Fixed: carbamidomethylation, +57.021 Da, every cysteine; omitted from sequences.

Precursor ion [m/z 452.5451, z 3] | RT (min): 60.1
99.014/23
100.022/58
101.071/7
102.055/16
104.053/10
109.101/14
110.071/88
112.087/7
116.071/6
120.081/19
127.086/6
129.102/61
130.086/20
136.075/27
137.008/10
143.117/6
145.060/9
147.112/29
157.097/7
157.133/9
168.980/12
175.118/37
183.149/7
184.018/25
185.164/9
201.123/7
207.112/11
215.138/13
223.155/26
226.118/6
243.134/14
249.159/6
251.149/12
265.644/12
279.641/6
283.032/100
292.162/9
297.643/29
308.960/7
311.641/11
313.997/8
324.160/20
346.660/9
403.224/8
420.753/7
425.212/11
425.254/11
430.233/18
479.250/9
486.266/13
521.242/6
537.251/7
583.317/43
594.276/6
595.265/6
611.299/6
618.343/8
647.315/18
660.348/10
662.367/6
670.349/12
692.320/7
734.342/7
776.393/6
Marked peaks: 175.118 -> y1+ +R; 403.224 -> y3+ +VE; 647.315 -> y5+ +PM[Oxidation]; 324.160 -> y5++; 734.342 -> y6+ +S; 251.149 -> b2+ +HI; 311.641 -> b5++ +M[Oxidation]SH; 486.266 -> y4-CH4SO+; 583.317 -> y5-CH4SO+; 292.162 -> y5-CH4SO++; 670.349 -> y6-CH4SO+; 223.155 -> a2+; 102.055 -> imm E; 104.053 -> imm M; 110.071 -> imm H; 112.087 -> imm R-NH3
Best hit: HIM[Oxidation]SHSPM[Oxidation]VER
Match probability: 99%
Not ruled out: nothing close
Mods: oxidation on M3 and oxidation on M8
Precursor error: +0.9 ppm
Matched intensity: 32%
Backbone bonds with an ion: 5 of 10
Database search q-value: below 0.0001
Order taken from the database: H1-I2, M3-H5, P7-M8, V9-E10

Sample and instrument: Species in the dataset: Macaca mulatta and Rattus norvegicus. The sample: material: dorsolateral prefrontal cortex; time: 15.5 years of age; age group: young; extract: heat-stable fraction, total lysate (unenriched). enzyme=trypsin. Note that the instrument was Q Exactive.